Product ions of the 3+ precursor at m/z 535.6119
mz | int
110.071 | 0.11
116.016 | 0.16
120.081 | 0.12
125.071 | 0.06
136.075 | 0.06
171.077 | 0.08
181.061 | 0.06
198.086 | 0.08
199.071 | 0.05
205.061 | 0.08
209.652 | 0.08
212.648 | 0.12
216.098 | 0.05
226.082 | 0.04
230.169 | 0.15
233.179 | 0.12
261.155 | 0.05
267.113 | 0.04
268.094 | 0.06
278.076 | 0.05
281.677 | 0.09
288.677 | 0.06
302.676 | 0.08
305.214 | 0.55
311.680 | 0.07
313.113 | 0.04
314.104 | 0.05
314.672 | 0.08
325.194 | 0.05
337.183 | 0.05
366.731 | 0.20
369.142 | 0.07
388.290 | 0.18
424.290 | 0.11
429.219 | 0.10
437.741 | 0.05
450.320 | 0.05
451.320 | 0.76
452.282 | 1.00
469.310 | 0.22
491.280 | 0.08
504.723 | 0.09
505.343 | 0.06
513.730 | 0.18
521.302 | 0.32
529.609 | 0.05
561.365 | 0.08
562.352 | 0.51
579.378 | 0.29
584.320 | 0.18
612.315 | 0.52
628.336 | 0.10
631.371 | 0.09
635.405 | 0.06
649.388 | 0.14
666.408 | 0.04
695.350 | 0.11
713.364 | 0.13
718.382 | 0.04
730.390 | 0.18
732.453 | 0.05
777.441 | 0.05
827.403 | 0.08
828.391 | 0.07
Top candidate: unassigned
Precursor neutral mass: 1603.814 Da

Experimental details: Organism(s): Homo sapiens. The proteins were cleaved with trypsin. Which instrument and fragmentation? Orbitrap Astral and HCD.